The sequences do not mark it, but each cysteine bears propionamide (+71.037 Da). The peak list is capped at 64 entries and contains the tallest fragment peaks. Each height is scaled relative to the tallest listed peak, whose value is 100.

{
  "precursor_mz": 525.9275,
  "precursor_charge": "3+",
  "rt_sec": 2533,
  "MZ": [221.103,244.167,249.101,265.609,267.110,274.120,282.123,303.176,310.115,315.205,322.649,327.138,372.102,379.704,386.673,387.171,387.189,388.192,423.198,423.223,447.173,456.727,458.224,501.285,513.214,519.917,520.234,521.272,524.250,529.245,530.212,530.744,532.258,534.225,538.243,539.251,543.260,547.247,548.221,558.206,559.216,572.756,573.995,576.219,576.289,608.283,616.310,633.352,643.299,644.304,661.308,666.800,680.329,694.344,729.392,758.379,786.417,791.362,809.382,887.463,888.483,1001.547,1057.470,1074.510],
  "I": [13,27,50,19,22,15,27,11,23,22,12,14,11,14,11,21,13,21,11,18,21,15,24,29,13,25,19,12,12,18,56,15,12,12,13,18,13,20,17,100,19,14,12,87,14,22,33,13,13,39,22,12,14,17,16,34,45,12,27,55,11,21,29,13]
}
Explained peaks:
244.167 → y2
315.205 → y3
501.285 → y4
616.310 → y5
729.392 → y6
786.417 → y7
887.463 → y8
267.110 → b2
576.219 → b5
538.243 → b10++
666.800 → b12++
249.101 → b2-H2O
558.206 → b5-H2O
386.673 → b7-H2O++
387.171 → b7-NH3++
1057.470 → b10-H2O
529.245 → b10-H2O++
548.221 → a5
519.917 → precursor-H2O+++
310.115 → int HN(deam)G
387.189 → int TGID
423.198 → int N(deam)GHI
447.173 → int HN(deam)GH
Candidate: EHN(deam)GHITGIDWAPK
Chance of being right: 0.95
Other possibilities: none
PTMs: deamidation on N3
Molecular formula: C70H102N20O22
Monoisotopic mass: 1574.7478 Da
Precursor mass error: +8.2 ppm
Explained intensity: 49%
Cleavages seen: 9 of 13
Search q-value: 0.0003
Precursor neutral mass: 1574.761 Da
Stretches of unproven order: E1-H2, N3-H5, P13-K14

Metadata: The biological material was derived from Homo sapiens. Experimental condition: material: cerebral cortex; clinical group: Alzheimer disease; extract: sarkosyl-insoluble fraction. Proteins were cut into peptides with trypsin. The instrument was timsTOF Pro.